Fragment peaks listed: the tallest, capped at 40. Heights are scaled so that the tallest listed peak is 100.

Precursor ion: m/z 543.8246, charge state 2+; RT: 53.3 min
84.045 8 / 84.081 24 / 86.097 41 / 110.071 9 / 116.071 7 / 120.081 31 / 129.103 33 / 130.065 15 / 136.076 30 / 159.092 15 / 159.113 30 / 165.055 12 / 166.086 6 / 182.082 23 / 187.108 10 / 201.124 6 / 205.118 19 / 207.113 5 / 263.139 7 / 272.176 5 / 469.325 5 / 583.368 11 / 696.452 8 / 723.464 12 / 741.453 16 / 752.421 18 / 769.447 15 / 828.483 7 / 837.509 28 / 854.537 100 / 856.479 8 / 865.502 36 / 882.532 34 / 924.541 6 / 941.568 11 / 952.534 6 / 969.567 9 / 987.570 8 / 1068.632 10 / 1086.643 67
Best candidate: RAKLNWLSV [high, 99%]
Elemental formula: C50H83N15O12; Theoretical neutral mass: 1085.6346 Da; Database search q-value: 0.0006; From protein: Prostaglandin E synthase 3 (PTGES3, Q15185); Protein's organism: Homo sapiens
What each peak is:
205.12  y_2
469.33  b_4
583.37  b_5
769.45  b_6
882.53  b_7
969.57  b_8
187.11  y_2-H2O
752.42  b_6-NH3
865.50  b_7-NH3
952.53  b_8-NH3
741.45  a_6
854.54  a_7
941.57  a_8
1086.64  precursor
84.08  imm. K-NH3
86.10  imm. L/I
159.09  imm. W

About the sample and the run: Species listed for the study: Homo sapiens and Human immunodeficiency virus 1. Experimental condition: strain: CD4.221-C*12:02; material: B lymphoblastoid cells; treatment: HIV-1 NL4-3 PolV472A infection; genotype: virus Pol V472A mutant; time: 3 days post infection; extract: HLA class I peptides (W6/32 immunoprecipitation); fraction: even fraction pool. The peptides went into the measurement without being digested by a protease. Instrument: Q Exactive HF.